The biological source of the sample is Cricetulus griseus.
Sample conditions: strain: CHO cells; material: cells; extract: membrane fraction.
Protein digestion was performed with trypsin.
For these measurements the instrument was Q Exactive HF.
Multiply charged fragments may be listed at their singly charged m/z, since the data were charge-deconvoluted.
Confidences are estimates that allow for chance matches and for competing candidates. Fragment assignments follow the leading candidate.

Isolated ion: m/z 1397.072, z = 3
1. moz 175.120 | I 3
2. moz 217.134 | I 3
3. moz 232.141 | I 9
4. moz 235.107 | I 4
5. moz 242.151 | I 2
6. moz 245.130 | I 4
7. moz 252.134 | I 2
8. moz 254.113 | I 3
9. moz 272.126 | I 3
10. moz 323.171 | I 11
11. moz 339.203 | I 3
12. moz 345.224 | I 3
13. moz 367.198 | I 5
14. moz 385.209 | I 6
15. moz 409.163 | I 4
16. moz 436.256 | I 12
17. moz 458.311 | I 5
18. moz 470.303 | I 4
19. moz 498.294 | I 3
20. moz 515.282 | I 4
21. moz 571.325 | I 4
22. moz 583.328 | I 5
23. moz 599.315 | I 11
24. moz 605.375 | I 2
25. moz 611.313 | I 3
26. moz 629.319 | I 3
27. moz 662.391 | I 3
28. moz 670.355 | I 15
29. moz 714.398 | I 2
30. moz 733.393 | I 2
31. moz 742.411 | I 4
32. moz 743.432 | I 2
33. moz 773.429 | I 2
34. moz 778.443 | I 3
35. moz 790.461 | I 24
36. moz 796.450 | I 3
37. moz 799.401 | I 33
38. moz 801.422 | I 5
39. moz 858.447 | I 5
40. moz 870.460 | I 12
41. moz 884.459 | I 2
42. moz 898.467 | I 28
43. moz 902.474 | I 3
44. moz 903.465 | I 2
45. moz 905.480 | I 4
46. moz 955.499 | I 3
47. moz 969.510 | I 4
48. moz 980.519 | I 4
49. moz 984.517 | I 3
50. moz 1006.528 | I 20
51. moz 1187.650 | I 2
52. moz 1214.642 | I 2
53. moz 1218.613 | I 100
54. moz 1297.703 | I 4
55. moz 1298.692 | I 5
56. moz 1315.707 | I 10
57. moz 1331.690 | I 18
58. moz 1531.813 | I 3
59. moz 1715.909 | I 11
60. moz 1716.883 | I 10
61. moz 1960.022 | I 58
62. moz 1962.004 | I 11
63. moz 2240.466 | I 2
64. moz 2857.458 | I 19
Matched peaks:
175.120  y1 +R
232.141  y2 +G
345.224  y3 +L
458.311  y4 +L
605.375  y5 +F
662.391  y6 +G
790.461  y7 +Q
905.480  y8 +D
1006.528  y9 +T
1218.613  y11 +PD
1331.690  y12 +L
1531.813  y14 +SL
1715.909  y16 +PS
858.447  y16^2+
1960.022  y18 +PF
980.519  y18^2+
515.282  b5
796.450  b8 +PAL
984.517  b10 +GM
1315.707  b13 +LFA
2857.458  b28
773.429  y7-NH3
801.422  y15-NH3^2+
778.443  b8-H2O
1297.703  b13-H2O
1298.692  b13-NH3
217.134  ML-CO internal
235.107  YA internal
242.151  LQ internal
245.130  ML internal
254.113  PSS-H2O internal
272.126  PSS internal
339.203  PALG internal
385.209  PSSL internal
498.294  PSSLL internal
583.328  PALGML internal
Proposed sequence: TALQTPALGMLFAPP[Oxidation]GALYAEVPFPSSLLPDTDQGFLLGR picked at isotope +1 (confidence 0.85) or TALQTPALGMLFAP[Oxidation]PGALYAEVPFPSSLLPDTDQGFLLGR picked at isotope +1 (confidence 0.05)
Same sequence; the site is what is uncertain.
Formula: C194H299N45O56S
Intensity explained: 65%
Order not fixed by the main ion series: T1-T5, P6-L8, G9-M10, L11-A13, P14-V22, P23-F24, P25-S26, S27-L28, P30-D31